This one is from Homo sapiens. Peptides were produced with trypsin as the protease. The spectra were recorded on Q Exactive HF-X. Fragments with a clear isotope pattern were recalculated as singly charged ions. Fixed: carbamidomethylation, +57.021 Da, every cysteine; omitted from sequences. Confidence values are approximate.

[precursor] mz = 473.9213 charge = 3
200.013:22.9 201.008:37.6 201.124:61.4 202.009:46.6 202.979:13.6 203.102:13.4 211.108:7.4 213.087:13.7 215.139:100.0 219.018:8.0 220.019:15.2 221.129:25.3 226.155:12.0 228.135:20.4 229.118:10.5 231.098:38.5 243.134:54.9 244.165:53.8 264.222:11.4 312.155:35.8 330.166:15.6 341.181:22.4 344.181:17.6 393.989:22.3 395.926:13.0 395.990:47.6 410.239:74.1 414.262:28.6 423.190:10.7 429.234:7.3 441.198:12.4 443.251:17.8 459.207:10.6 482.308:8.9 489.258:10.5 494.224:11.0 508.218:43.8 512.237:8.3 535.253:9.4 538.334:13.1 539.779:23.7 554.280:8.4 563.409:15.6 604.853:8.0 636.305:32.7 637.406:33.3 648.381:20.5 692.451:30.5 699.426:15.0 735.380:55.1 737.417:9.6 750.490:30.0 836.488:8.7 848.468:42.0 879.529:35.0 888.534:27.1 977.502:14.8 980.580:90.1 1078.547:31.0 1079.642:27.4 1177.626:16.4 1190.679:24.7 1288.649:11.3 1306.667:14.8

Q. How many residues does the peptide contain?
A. Residue count: 12.

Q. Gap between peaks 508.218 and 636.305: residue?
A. The observed gap, 128.087, agrees with the residue mass of lysine (K), 128.095.

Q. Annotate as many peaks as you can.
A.
215.14  a2
980.58  y9-H3PO4
410.24  y4-H3PO4
201.12  int VT
735.38  y6
243.13  b2
244.17  y2
508.22  y4
848.47  y7
231.10  int TE
312.16  int EVT-H2O
879.53  y8-H3PO4
637.41  y6-H3PO4
636.31  y5
1078.55  y9
750.49  y7-H3PO4
1079.64  y10-H3PO4
539.78  y9^2+
443.25  b4
344.18  int TEI
1177.63  y10
330.17  int EVT
977.50  y8
1306.67  y11
213.09  int TE-H2O
203.10  int TE-CO
538.33  y5-H3PO4
226.16  y2-H2O
1288.65  y11-H2O
459.21  int EVTE
489.26  y8^2+
229.12  int EV
554.28  b5-H2O
604.85  y11-H3PO4^2+
211.11  int EV-H2O

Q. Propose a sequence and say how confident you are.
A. LEVTEIVKPS(ph)PK
Probability correct: 99%

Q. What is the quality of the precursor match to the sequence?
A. With a calculated m/z of 473.9213, the error comes to -0.1 ppm.

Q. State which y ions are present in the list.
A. y2, y4, y5, y6, y7, y8, y9, y10 and y11.

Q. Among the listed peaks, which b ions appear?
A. b2 and b4.

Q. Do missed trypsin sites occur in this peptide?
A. No site was missed.